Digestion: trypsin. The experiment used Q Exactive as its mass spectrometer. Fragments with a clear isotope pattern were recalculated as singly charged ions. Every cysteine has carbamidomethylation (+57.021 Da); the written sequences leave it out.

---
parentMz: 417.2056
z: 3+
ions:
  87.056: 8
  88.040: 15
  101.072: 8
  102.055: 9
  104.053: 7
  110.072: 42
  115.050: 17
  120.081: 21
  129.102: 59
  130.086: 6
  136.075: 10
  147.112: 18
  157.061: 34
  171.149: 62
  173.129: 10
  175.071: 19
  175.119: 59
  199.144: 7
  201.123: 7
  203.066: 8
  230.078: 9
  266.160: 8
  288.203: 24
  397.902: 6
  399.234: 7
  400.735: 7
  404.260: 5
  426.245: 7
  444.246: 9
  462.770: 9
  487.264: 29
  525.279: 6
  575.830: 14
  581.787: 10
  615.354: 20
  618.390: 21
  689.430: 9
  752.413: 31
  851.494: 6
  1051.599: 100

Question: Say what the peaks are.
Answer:
175.119	y1 +R
404.260	y3 +TK
618.390	y5 +TL
689.430	y6 +A
581.787	y10 2+
203.066	b2 +SD
400.735	y7-H2O 2+
175.071	a2
87.056	immonium N
88.040	immonium D
102.055	immonium E

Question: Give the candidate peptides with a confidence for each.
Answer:
- SDDNEATLTKR - 0.99

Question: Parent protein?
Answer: Adenylate kinase (NEMVEDRAFT_v1g140375, A7T0G9), residues 174 to 184.